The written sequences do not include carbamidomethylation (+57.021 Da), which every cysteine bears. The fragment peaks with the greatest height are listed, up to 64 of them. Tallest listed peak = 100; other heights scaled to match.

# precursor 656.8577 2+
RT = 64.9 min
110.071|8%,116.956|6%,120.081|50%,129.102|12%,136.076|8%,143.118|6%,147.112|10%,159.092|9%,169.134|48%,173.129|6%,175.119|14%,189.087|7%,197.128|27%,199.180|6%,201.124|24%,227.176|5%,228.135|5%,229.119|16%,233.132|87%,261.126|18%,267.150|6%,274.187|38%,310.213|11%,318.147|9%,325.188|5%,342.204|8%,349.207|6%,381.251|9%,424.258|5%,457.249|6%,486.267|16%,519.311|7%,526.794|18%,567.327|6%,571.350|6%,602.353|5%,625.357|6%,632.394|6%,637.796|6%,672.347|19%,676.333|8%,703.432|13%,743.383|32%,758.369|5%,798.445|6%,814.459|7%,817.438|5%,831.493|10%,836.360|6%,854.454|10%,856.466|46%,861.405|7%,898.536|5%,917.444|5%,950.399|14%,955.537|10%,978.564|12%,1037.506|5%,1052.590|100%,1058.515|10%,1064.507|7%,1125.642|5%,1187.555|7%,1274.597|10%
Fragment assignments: {"y1 +R": 175.12, "y2 +V": 274.19, "y4 +PD": 486.27, "y5 +W": 672.35, "y6 +A": 743.38, "y7 +L": 856.47, "y8 +V": 955.54, "y9 +P": 1052.59, "y9 2+": 526.79, "b2 +M(ox)L": 261.13, "b4 +PV": 457.25, "b2-CH4SO": 197.13, "a2": 233.13, "int LPV": 310.21, "int PVLA": 381.25, "int PVLAW": 567.33, "immonium W": 159.09}
Peptide: M(ox)LPVLAWPDVR
Confidence in the match: 0.99
Modified residues: oxidation on M1; Chemical formula: C61H97N15O15S; Share of listed intensity explained: 51%; Bond coverage: 8 of 10; Measured neutral mass: 1311.701 Da

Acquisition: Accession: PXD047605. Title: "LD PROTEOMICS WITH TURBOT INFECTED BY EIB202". The biological source of the sample is Scophthalmus maximus. The digesting enzyme was trypsin. Spectra from Q Exactive HF, fragmentation method HCD.